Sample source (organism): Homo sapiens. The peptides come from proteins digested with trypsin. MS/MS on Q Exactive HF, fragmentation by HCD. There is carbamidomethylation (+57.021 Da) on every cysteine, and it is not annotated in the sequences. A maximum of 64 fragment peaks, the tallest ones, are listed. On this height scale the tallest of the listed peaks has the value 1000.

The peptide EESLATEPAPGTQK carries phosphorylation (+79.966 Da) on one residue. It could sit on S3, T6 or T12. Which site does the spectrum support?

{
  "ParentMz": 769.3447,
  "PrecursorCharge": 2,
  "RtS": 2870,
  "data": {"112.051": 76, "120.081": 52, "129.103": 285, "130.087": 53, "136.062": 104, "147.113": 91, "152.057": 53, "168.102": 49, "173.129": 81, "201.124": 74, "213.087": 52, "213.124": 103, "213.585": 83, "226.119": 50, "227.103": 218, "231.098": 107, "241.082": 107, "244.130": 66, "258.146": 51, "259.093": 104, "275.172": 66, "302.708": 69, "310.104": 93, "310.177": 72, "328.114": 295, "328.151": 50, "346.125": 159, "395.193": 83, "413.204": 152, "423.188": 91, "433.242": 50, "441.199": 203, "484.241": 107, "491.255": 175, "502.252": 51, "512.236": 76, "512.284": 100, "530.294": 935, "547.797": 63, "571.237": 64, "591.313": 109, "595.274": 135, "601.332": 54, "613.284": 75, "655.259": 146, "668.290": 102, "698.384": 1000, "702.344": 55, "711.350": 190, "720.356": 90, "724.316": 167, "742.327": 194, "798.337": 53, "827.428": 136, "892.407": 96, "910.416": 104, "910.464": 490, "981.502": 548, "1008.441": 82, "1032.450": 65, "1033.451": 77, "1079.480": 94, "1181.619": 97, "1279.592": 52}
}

Agreement with b3 at 346.125, y9 at 1008.441 and y10 at 1079.480 is found for T6 but not for S3. With the modification on T6 there is a fit to y5 at 530.294, y7 at 698.384 and y8 at 827.428; with it on T12 there is not. The modification is located at T6, i.e. EESLAT(+79.97)EPAPGTQK.

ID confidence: secure, 99%
Marked peaks:
mz,ion
147.113,y1
275.172,y2
433.242,y4
530.294,y5
601.332,y6
698.384,y7
827.428,y8
1008.441,y9
1079.480,y10
1279.592,y12
259.093,b2
346.125,b3
129.103,y1-H2O
130.087,y1-NH3
258.146,y2-NH3
512.284,y5-H2O
910.464,y9-H3PO4
981.502,y10-H3PO4
491.255,y10-H3PO4++
547.797,y11-H3PO4++
1181.619,y12-H3PO4
591.313,y12-H3PO4++
241.082,b2-H2O
328.114,b3-H2O
441.199,b4-H2O
512.236,b5-H2O
613.284,b6-H3PO4
742.327,b7-H3PO4
910.416,b9-H3PO4
231.098,a2
720.356,p-H3PO4++
173.129,internal SL-CO
201.124,internal SL
226.119,internal APG
227.103,internal EP
395.193,internal EPAP